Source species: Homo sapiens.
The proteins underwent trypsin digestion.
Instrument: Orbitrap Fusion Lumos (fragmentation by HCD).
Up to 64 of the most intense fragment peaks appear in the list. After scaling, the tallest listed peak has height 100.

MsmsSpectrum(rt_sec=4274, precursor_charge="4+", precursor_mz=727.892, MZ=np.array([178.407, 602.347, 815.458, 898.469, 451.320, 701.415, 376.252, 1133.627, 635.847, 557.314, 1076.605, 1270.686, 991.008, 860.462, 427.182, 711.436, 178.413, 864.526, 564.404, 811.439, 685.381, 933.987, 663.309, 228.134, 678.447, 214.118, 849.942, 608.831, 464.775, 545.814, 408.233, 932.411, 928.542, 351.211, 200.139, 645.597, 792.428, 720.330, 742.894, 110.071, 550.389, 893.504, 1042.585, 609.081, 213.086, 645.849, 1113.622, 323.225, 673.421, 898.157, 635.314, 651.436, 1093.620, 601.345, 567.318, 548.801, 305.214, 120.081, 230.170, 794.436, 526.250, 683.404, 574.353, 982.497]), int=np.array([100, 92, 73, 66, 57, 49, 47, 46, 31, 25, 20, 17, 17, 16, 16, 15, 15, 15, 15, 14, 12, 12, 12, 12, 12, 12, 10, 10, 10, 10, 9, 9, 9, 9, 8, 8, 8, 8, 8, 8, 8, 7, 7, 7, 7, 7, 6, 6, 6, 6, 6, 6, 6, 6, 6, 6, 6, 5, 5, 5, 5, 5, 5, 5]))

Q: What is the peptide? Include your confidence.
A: [TMTpro]-APEVNLNAPDVDVHGPDWNLK[TMTpro]
Posterior probability: 99%

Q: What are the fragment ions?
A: immonium H = 110.071 | int(NL-28) = 200.139 | int(PD) = 213.086 | int(VN) = 214.118 | int(NL) = 228.134 | cleaved tag = 305.214 | b1 = 376.252 | int(PDVD) = 427.182 | y1 = 451.320 | int(PDVDV) = 526.250 | y2 = 564.404 | y7(2+) = 567.318 | a3 = 574.353 | b3 = 602.347 | y8(2+) = 635.847 | int(PDVDVH) = 663.309 | a4 = 673.421 | y3 = 678.447 | b4-18 = 683.404 | y9(2+) = 685.381 | b4 = 701.415 | y10(2+) = 742.894 | y11(2+) = 792.428 | b5 = 815.458 | y12(2+) = 849.942 | y4 = 864.526 | y13(2+) = 898.469 | b6 = 928.542 | y14(2+) = 933.987 | y15-17(2+) = 982.497 | y15(2+) = 991.008 | b7 = 1042.585 | y6 = 1076.605 | b8 = 1113.622 | y7 = 1133.627 | y8 = 1270.686
Probable second peptide in the scan: [TMTpro]-INDFVLSPGPQPYK[TMTpro], 3+, precursor 728.42. Ions: y3 = 711.436 | b4 = 794.436 | b5 = 893.504 | b7 = 1093.620